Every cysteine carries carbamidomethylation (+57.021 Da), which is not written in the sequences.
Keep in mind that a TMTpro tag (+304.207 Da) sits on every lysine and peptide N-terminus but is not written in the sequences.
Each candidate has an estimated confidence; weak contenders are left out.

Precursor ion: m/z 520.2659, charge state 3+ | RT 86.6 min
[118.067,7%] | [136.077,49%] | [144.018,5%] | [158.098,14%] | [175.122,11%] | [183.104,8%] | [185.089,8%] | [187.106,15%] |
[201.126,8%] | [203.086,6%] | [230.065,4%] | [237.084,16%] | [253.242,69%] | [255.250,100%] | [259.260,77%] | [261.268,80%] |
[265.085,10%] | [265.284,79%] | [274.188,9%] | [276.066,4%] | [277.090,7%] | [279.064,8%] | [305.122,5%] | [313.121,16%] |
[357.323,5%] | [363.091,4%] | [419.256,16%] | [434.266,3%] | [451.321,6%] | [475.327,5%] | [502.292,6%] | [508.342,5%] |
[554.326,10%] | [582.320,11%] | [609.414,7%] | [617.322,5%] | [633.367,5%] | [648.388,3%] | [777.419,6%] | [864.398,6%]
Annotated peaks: 175.122 y1 +R, 274.188 y2 +V, 502.292 y4 +VE, 617.322 y5 +D, 864.398 y7 +SC, 419.256 b1 +N, 582.320 b2 +Y, 554.326 a2, 136.077 immonium Y
Interpretation: NYLSCDVEVR
Confidence: 99%
Runners-up: none
Intensity explained: 17%
Bond coverage: 7 of 9
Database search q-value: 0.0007
Protein match: Glycerol-3-phosphate dehydrogenase (Gpd2, G3HT22)
Location: 381-390
Observed mass: 1557.776 Da
Residues the ladder does not order: S4-C5, V7-E8

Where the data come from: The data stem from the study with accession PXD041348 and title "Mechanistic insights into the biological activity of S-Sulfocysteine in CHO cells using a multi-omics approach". The sample originates from Cricetulus griseus. Experimental condition: run type: fraction series; strain: CHO-K1 GS; material: cells; extract: tryptic peptides, high pH reversed-phase fraction; fraction: fraction 2. Proteins were proteolysed with trypsin. MS/MS acquired on timsTOF Pro.